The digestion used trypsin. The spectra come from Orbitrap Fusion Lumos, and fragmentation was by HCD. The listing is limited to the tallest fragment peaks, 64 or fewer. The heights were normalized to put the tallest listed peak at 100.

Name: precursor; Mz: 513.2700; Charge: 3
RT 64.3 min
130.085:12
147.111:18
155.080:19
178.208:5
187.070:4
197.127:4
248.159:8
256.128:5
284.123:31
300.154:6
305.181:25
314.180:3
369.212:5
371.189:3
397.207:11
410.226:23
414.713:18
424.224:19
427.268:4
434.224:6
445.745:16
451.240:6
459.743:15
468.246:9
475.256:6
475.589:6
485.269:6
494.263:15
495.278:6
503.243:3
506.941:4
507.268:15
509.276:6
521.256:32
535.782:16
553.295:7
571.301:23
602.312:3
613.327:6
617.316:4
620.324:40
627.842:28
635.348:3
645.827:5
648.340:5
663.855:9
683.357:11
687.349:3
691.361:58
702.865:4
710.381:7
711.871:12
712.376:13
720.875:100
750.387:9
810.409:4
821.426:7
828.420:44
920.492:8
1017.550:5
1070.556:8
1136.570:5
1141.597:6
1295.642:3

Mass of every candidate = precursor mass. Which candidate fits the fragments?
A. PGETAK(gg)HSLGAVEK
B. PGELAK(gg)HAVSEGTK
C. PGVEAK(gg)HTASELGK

PGELAK(gg)HAVSEGTK, option B. Number of matched b and y ions: 5 for A, 26 for B and 3 for C.

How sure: 0.99
Fragment annotation: 130.085 [y1-NH3]; 147.111 [y1]; 155.080 [b2]; 187.070 [internal GE]; 248.159 [y2]; 256.128 [a3]; 284.123 [b3]; 300.154 [internal GEL]; 305.181 [y3]; 314.180 [internal AK(gg)]; 369.212 [a4]; 371.189 [internal GELA]; 397.207 [b4]; 414.713 [y8(2+)]; 424.224 [b7(2+)]; 427.268 [internal LAK(gg)]; 434.224 [y4]; 451.240 [internal AK(gg)H]; 459.743 [b8(2+)]; 468.246 [b5]; 503.243 [y5-H2O]; 507.268 [prec-H2O(3+)]; 509.276 [b9(2+)]; 521.256 [y5]; 535.782 [y9(2+)]; 571.301 [y10(2+)]; 602.312 [y6-H2O]; 617.316 [b11(2+)]; 620.324 [y6]; 627.842 [y11(2+)]; 645.827 [b12(2+)]; 683.357 [y12-H2O(2+)]; 687.349 [b13-H2O(2+)]; 691.361 [y7]; 710.381 [b6]; 711.871 [y13-H2O(2+)]; 712.376 [y13-H2O(2+) M+1]; 720.875 [y13(2+)]; 810.409 [y8-H2O]; 828.420 [y8]; 1017.550 [b9]; 1070.556 [y9]; 1141.597 [y10]